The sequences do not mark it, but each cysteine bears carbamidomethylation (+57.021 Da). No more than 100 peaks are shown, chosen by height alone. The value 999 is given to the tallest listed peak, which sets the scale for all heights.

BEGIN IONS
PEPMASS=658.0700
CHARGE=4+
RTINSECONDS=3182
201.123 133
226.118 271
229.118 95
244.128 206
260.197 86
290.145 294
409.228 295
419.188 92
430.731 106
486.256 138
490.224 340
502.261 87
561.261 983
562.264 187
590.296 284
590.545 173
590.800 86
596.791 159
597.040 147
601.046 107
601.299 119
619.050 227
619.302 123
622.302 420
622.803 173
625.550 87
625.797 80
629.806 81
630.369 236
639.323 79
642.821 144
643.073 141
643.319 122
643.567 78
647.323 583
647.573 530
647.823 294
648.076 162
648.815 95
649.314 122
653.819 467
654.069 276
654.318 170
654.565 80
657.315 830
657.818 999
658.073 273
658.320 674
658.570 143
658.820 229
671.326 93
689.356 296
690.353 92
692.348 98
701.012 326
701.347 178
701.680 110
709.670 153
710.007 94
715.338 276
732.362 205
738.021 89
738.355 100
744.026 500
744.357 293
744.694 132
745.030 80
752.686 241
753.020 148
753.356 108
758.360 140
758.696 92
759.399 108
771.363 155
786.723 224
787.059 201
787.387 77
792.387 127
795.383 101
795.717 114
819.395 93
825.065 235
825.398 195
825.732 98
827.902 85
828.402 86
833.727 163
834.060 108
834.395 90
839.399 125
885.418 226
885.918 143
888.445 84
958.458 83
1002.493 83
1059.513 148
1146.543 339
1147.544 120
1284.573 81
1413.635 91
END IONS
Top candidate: LDKENALDRAEQAEADKK(+43.01)AAEDR
How sure: possible
Lower-ranked matches: LDKENALDRAEQAEADK(+43.01)KAAEDR (possible)
Protein's organism: Homo sapiens
Interpreted peaks for the leading candidate: {"201.123": "a2", "229.118": "b2", "290.145": "y2", "419.188": "y3", "430.731": "y7^2", "486.256": "b4", "490.224": "y4", "561.261": "y5", "562.264": "y5 iso1", "601.046": "y21^4", "601.299": "y21^4 iso1", "619.302": "b11-H2O^2", "629.806": "y22^4", "653.819": "precursor-NH3^4", "654.069": "precursor-NH3^4 iso1", "654.318": "precursor-NH3^4 iso2", "654.565": "precursor-NH3^4 iso3", "658.073": "precursor^4", "658.320": "precursor^4 iso1", "658.570": "precursor^4 iso2", "658.820": "precursor^4 iso3", "671.326": "b6", "692.348": "b12^2", "715.338": "y19^3", "732.362": "y6", "758.360": "y20^3", "758.696": "y20^3 iso1", "792.387": "b14^2", "819.395": "b15-NH3^2", "827.902": "b15^2", "828.402": "b15^2 iso1", "839.399": "y22^3", "885.418": "b16^2", "885.918": "b16^2 iso1", "958.458": "y8-NH3"}

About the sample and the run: Sample source (organism): Homo sapiens. Sample conditions: material: saphenous vein tissue; clinical group: normal saphenous vein; extract: 4 M guanidine hydrochloride extract. The proteins had been digested by trypsin. Peptides were fragmented with HCD.